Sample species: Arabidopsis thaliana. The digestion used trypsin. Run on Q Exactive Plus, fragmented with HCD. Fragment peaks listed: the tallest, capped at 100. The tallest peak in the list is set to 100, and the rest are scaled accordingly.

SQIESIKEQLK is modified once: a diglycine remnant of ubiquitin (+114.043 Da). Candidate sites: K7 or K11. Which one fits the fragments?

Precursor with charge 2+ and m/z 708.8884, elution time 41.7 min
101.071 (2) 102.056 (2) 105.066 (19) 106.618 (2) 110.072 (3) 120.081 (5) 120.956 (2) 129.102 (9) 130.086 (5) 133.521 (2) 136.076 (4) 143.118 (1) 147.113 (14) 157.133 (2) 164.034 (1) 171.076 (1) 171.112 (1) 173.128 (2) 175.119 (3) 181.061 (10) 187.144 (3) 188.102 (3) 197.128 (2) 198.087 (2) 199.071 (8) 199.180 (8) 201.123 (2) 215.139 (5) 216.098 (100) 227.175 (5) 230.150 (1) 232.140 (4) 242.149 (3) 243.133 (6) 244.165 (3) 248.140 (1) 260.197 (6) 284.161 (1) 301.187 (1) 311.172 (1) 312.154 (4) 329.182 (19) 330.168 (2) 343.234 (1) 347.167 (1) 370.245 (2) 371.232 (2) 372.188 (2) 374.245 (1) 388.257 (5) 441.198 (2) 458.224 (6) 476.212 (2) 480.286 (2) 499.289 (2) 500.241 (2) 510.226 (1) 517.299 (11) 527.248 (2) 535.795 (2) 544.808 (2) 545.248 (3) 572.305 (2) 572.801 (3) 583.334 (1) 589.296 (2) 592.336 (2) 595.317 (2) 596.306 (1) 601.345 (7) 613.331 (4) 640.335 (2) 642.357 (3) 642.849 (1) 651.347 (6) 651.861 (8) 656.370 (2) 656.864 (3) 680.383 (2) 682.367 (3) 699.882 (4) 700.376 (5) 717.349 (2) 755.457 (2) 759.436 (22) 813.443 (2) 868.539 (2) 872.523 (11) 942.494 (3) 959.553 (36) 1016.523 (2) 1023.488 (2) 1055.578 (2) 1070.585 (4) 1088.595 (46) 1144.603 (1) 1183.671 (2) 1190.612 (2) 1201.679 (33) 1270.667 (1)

K7 carries the modification: SQIESIK(+114.04)EQLK. K7, not K11, is consistent with y1 at 147.113, y2 at 260.197 and y4 at 517.299.

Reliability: 0.99
Marked peaks:
b2	216.10
y8	1088.60
y7	959.55
y9	1201.68
y5	759.44
b3	329.18
y1	147.11
y6	872.52
y4	517.30
y1-H2O	129.10
b2-NH3	199.07
y9++	601.35
internal IE	243.13
b4	458.22
y2	260.20
y1-NH3	130.09
y3	388.26
precursor-NH3++	700.38
internal IE-CO	215.14
y8-H2O	1070.59
internal IK(+114.04)EQ	613.33
precursor-H2O++	699.88
b3-NH3	312.15
internal QI	242.15
a2	188.10
y10-NH3++	656.86
y10-H2O++	656.37
b2-H2O	198.09
Q immonium	101.07
y8-H2O++	535.80
internal IES	330.17
y4-H2O	499.29
b6-H2O	640.34
b5-H2O	527.25
internal SI	201.12
b4-NH3	441.20
internal SI-CO	173.13
y3-H2O	370.25
y9-H2O++	592.34
y3-NH3	371.23
y9-H2O	1183.67
E immonium	102.06
internal ESIK(+114.04)	572.31
internal K(+114.04)E	372.19
b3-H2O	311.17
b10	1270.67
a3	301.19